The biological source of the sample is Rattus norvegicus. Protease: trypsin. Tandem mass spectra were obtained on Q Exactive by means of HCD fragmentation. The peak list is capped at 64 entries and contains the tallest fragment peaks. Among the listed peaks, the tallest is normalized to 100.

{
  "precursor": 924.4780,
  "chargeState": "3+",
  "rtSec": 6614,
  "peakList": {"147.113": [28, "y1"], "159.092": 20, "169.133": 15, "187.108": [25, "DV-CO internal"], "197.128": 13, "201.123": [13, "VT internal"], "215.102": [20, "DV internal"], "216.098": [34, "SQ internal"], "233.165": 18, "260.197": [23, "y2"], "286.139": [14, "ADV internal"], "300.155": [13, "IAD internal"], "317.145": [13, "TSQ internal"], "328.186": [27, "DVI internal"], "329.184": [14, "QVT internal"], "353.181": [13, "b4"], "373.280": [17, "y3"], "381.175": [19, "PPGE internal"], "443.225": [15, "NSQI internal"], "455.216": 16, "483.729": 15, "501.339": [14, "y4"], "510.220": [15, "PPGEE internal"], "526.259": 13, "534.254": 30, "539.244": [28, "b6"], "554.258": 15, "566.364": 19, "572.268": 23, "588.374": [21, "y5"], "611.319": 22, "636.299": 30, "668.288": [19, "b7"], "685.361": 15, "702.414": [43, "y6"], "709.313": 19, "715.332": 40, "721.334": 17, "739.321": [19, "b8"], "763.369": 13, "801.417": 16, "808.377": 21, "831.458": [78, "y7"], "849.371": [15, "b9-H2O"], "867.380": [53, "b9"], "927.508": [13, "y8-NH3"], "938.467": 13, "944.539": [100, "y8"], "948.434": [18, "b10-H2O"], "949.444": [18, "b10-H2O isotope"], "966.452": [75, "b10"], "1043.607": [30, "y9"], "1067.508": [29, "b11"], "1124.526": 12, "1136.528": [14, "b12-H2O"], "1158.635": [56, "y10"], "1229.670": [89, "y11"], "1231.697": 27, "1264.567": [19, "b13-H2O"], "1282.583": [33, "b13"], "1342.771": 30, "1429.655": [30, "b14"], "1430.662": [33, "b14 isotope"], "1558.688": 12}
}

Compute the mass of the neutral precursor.
2770.412 Da. Working: subtract the proton mass 1.00728 from the m/z, then multiply by 3.

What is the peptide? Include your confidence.
TGPPGEEAQVTSQFIADVIENSQIIK
How sure: 99%